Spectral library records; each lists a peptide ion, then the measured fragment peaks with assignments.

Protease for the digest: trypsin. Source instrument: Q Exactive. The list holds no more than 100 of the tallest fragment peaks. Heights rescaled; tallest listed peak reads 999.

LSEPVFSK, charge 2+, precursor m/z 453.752
```
102.056 (535) [Imm-E],
110.072 (417),
120.081 (667) [Imm-F],
125.107 (56),
129.103 (688) [y1-H2O],
130.087 (257) [y1-NH3],
136.076 (803),
141.066 (45),
147.113 (500) [y1],
155.118 (77),
158.093 (81),
159.077 (48),
169.134 (545),
171.077 (81),
173.129 (464) [a2],
175.120 (238),
181.097 (78),
183.113 (238) [b2-H2O],
187.144 (55),
189.088 (156),
197.129 (710),
199.072 (160),
199.108 (51),
201.124 (293) [b2],
202.086 (118),
207.113 (108),
209.092 (76),
214.155 (19),
215.139 (77),
217.082 (170),
217.137 (23),
219.149 (45),
221.129 (28),
226.119 (82),
227.104 (31),
233.164 (43),
234.145 (450) [y2],
235.108 (104),
244.130 (55),
247.108 (306),
251.151 (20),
262.991 (39),
265.119 (86),
267.108 (36),
270.110 (35),
271.176 (28),
275.207 (55),
280.166 (83) [y5-H2O++],
284.161 (54),
288.119 (72),
288.204 (580),
289.173 (50) [y5++],
294.148 (23),
296.126 (32) [internal SEP-H2O],
312.157 (51) [b3-H2O],
314.135 (41) [internal SEP],
316.133 (24),
324.116 (22),
334.179 (21) [internal VFS],
335.170 (171),
339.137 (35),
344.198 (241) [internal PVF],
358.646 (23),
360.918 (22),
363.204 (54) [y3-H2O],
367.646 (57),
381.215 (999) [y3],
382.136 (89),
386.203 (23),
403.232 (80),
413.208 (57),
414.671 (26),
422.690 (23),
423.184 (106),
431.227 (68) [internal PVFS],
431.260 (134),
442.925 (30),
442.984 (35),
444.693 (10),
445.194 (22),
447.178 (32),
480.283 (72) [y4],
531.326 (44),
532.272 (129),
543.333 (45),
559.329 (48) [y5-H2O],
577.336 (840) [y5],
669.329 (166),
688.366 (155) [y6-H2O],
690.265 (78),
706.368 (39),
782.426 (33),
793.417 (255) [y7],
801.333 (73),
887.371 (78)
```
Confidence in the match: 99%

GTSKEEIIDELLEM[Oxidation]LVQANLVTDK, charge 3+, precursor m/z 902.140
```
101.072 (86) [Imm-Q],
102.055 (273) [Imm-E],
120.081 (639),
129.103 (520) [y1-H2O],
131.082 (85) [a2],
136.076 (777),
147.113 (372) [y1],
172.899 (63),
173.277 (88),
175.119 (206),
183.149 (245),
185.164 (129),
186.088 (101),
194.494 (61),
197.129 (88),
201.123 (95),
215.139 (106),
217.083 (88),
217.639 (71),
228.135 (157),
229.120 (87),
240.099 (129),
243.135 (293),
245.077 (348),
258.144 (92),
259.073 (75),
259.165 (163),
262.140 (341) [y2],
277.085 (204),
283.145 (80),
297.120 (175),
299.171 (94) [internal VQA],
314.148 (125) [internal QAN],
326.171 (414),
358.161 (168) [internal IDE],
363.188 (999) [y3],
372.160 (147) [internal LEM[Oxidation]-H2O],
375.166 (158),
390.169 (311) [internal LEM[Oxidation]],
403.163 (544),
410.200 (142),
427.224 (104),
431.262 (144),
443.657 (200),
462.254 (464) [y4],
489.244 (85),
503.248 (101) [b5],
509.272 (113),
510.650 (83),
550.227 (113),
587.309 (95),
603.093 (94),
632.285 (201) [b6],
689.377 (218) [y6],
745.377 (498) [b7],
760.421 (489) [y7],
844.480 (151),
858.458 (250) [b8],
870.457 (163) [y8-H2O],
872.440 (141),
888.479 (547) [y8],
974.500 (117),
987.548 (970) [y9],
1089.590 (527),
1100.621 (175) [y10],
1102.530 (380) [b10],
1215.595 (177) [b11],
1236.636 (171),
1377.647 (164),
1715.613 (156),
1789.933 (159)
```
Confidence in the match: 99%

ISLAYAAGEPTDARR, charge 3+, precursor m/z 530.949
```
102.055 (70) [Imm-E],
104.054 (290),
112.088 (97) [Imm-R-NH3],
115.087 (60) [internal AA-CO],
120.082 (196),
121.065 (24),
129.066 (46) [internal AG],
129.103 (500),
130.087 (119),
136.076 (999) [Imm-Y],
143.082 (44) [internal AA],
146.061 (20),
147.113 (198),
148.075 (27),
157.135 (93) [internal LA-CO],
158.093 (22) [y1-NH3],
159.077 (23) [internal GE-CO],
159.113 (51),
171.113 (77) [internal PT-CO],
173.129 (475) [a2],
175.119 (458) [y1],
183.113 (110) [b2-H2O],
185.129 (105) [internal LA],
187.072 (78) [internal GE],
199.108 (120) [internal PT],
200.103 (46) [internal AAG],
202.127 (22),
203.067 (52),
207.113 (387) [internal AY-CO],
222.095 (96),
227.103 (103) [internal EP],
230.150 (78),
231.061 (86),
235.108 (375) [internal AY],
240.134 (43),
246.157 (140),
251.104 (22),
258.108 (44) [internal AGE],
258.145 (71),
267.117 (193),
272.161 (189) [internal SLA],
276.153 (20),
279.097 (54),
284.124 (59) [internal GEP],
294.182 (178),
296.123 (22) [internal PTD-H2O],
296.198 (199) [b3-H2O],
301.152 (32),
302.099 (30),
306.146 (165) [internal AYA],
314.134 (112) [internal PTD],
314.207 (20) [b3],
342.226 (40),
348.120 (59),
348.194 (62) [internal LAY],
349.683 (45) [y6-NH3++],
358.697 (25),
366.129 (50),
385.168 (34),
385.232 (88) [y3-NH3],
401.240 (600),
402.259 (231) [y3],
417.216 (23),
462.267 (23),
499.255 (22),
522.767 (58),
538.248 (25),
541.271 (59) [internal PTDAR],
559.287 (82),
601.312 (31) [y5-NH3],
604.300 (65),
639.816 (25),
642.277 (20),
648.334 (133),
655.354 (55),
697.373 (32) [y6-H2O],
698.361 (240) [y6-NH3],
715.385 (659) [y6],
727.334 (23),
730.366 (35) [y14-H2O++],
768.340 (91),
816.385 (35),
883.428 (33),
884.420 (132) [y8-NH3],
887.423 (24),
896.435 (33),
901.441 (142),
902.468 (20),
955.460 (109) [y9-NH3],
972.487 (445) [y9],
997.482 (68),
999.507 (41),
1026.494 (93) [y10-NH3],
1043.530 (540) [y10],
1097.539 (53),
1206.590 (687) [y11],
1277.625 (528) [y12],
1323.643 (66),
1390.712 (304) [y13],
1477.746 (399) [y14]
```
Confidence in the match: 99%

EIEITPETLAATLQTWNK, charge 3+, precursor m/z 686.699
```
101.071 (78) [Imm-Q],
102.056 (351) [a1],
115.087 (29) [internal AA-CO],
120.081 (88),
129.103 (237) [y1-H2O],
130.066 (57),
130.087 (60) [y1-NH3],
131.118 (21),
143.082 (28) [internal AA],
147.113 (82) [y1],
159.092 (164) [Imm-W],
170.118 (30),
173.092 (33) [internal AT],
173.129 (20),
184.108 (21),
185.093 (19),
185.129 (33) [internal LA],
187.144 (246),
197.129 (569),
199.109 (241) [internal TP],
209.092 (56) [internal PE-H2O],
212.104 (77) [internal QT-H2O],
213.087 (51) [internal ET-H2O],
215.140 (999) [a2],
225.124 (305) [b2-H2O],
226.119 (98),
227.103 (342) [internal PE],
230.113 (61) [internal QT],
231.098 (51) [internal ET],
242.150 (73) [internal LQ],
243.134 (276) [b2],
244.130 (113) [y2-NH3],
257.125 (137),
260.139 (44) [internal TW-CO],
261.157 (303) [y2],
268.166 (55),
288.135 (73) [internal TW],
300.157 (24),
301.128 (32) [internal WN],
308.161 (28),
310.140 (379) [internal TPE-H2O],
325.186 (22) [internal TLQ-H2O],
326.172 (231),
328.151 (346) [internal TPE],
339.204 (21),
341.219 (52),
343.197 (50) [internal TLQ],
344.182 (114) [a3],
354.167 (233) [b3-H2O],
372.177 (210) [b3],
395.227 (23),
397.206 (23),
411.188 (168),
413.240 (46),
414.238 (23) [internal ATLQ],
421.249 (22),
423.225 (85),
426.235 (22),
429.200 (72) [internal TPET],
439.256 (63),
441.234 (44) [internal EITP],
444.250 (32) [internal TLQT],
447.237 (245) [y3],
455.214 (25),
467.254 (93) [b4-H2O],
473.225 (56),
484.275 (40),
485.265 (91) [b4],
512.273 (73) [internal PETLA],
524.273 (54),
542.287 (23),
548.284 (360) [y4],
550.287 (44),
568.299 (264) [b5-H2O],
570.293 (26),
583.305 (19),
586.312 (197) [b5],
595.310 (48),
612.315 (23),
613.319 (50),
637.354 (20),
641.305 (39),
658.333 (49) [y5-H2O],
659.318 (165) [y5-NH3],
666.345 (59),
676.343 (215) [y5],
684.355 (53),
754.387 (21),
789.428 (210) [y6],
890.476 (236) [y7],
895.436 (21) [b8-H2O],
913.458 (70) [b8],
943.497 (43) [y8-H2O],
944.475 (32),
961.516 (260) [y8],
1014.537 (48) [y9-H2O],
1032.546 (165) [y9],
1145.650 (23),
1246.682 (20) [y11],
1247.668 (26)
```
Confidence in the match: 99%

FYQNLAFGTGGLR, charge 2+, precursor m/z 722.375
```
101.068 (583),
103.055 (20),
112.088 (25) [Imm-R-NH3],
113.072 (18),
115.087 (15),
116.071 (19),
120.081 (488) [Imm-F],
129.066 (89),
129.103 (28),
131.119 (19),
136.076 (358) [Imm-Y],
141.066 (24),
147.076 (21),
158.093 (54) [y1-NH3],
170.118 (17),
175.120 (214) [y1],
181.061 (19),
181.098 (29),
196.145 (72),
197.129 (367),
198.088 (26),
199.181 (14),
200.140 (14),
203.104 (37),
205.098 (26),
214.156 (113),
215.140 (284),
224.140 (40),
225.100 (33),
225.124 (246),
226.082 (32),
228.135 (39) [internal GGL],
232.142 (29),
233.165 (21),
242.151 (142),
243.109 (61),
243.134 (78),
258.157 (11),
259.141 (52),
260.089 (23),
260.162 (12),
270.146 (19),
271.178 (18) [y2-NH3],
276.168 (999),
277.120 (22),
279.099 (25),
283.145 (210) [a2],
292.130 (67),
299.173 (17) [internal NLA],
311.140 (47) [b2],
311.173 (20),
325.190 (32),
328.199 (14) [y3-NH3],
339.166 (49),
351.205 (13),
353.183 (431),
356.194 (12) [internal QNL],
371.194 (256),
374.167 (44),
385.219 (22) [y4-NH3],
389.147 (27),
391.196 (23),
393.178 (11),
394.126 (11),
402.248 (28) [y4],
406.173 (22) [internal YQN],
407.159 (27),
410.205 (22),
421.246 (22),
439.198 (22) [b3],
485.283 (15) [y5-H2O],
503.293 (24) [y5],
507.263 (12),
521.315 (16),
536.216 (11) [b4-NH3],
537.235 (15),
543.290 (16) [y6-NH3],
554.259 (222),
558.303 (21) [y11-H2O++],
560.316 (168) [y6],
649.305 (11) [b5-NH3],
669.285 (45),
690.360 (24) [y7-NH3],
707.385 (254) [y7],
756.317 (86),
778.422 (350) [y8],
795.327 (12),
796.320 (23),
813.341 (503),
891.507 (132) [y9],
942.388 (35),
960.408 (785),
1005.550 (241) [y10],
1073.490 (333),
1116.583 (70) [y11-NH3],
1133.619 (77) [y11],
1134.603 (43),
1183.541 (18),
1184.527 (31),
1201.539 (31)
```
Confidence in the match: 99%

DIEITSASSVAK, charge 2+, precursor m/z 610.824
```
102.054 (79) [Imm-E],
120.081 (15),
129.103 (62) [y1-H2O],
130.087 (29) [y1-NH3],
136.076 (33),
141.103 (37),
147.113 (59) [y1],
156.102 (58),
159.077 (89),
169.134 (50),
171.077 (22),
175.120 (35),
183.113 (32),
185.165 (104),
187.072 (14),
197.129 (74) [internal IT-H2O],
199.108 (22),
200.139 (14) [y2-H2O],
201.124 (999) [a2],
213.161 (76),
215.140 (93) [internal IT],
218.150 (110) [y2],
225.124 (22) [internal IE-H2O],
228.101 (18),
229.119 (312) [b2],
242.115 (23),
243.135 (28) [internal IE],
256.130 (22),
261.156 (37),
297.120 (13),
304.162 (23),
315.131 (23),
317.218 (42) [y3],
326.173 (44),
327.169 (11),
330.167 (16) [a3],
355.071 (12),
358.162 (146) [b3],
380.159 (13),
395.194 (10),
398.165 (32),
404.255 (43) [y4],
408.144 (30),
414.199 (30),
416.179 (31),
434.193 (11),
453.199 (23),
484.240 (23),
489.237 (13),
491.285 (70) [y5],
497.238 (33),
515.247 (28),
562.322 (67) [y6],
604.264 (36),
649.353 (108) [y7],
665.278 (14),
666.271 (44),
732.387 (11) [y8-H2O],
738.373 (49),
750.401 (232) [y8],
791.372 (19),
796.325 (23),
837.434 (29),
863.482 (84) [y9],
891.372 (32),
892.375 (56),
893.371 (161),
934.491 (26),
992.527 (75) [y10],
1006.459 (21)
```
Confidence in the match: 99%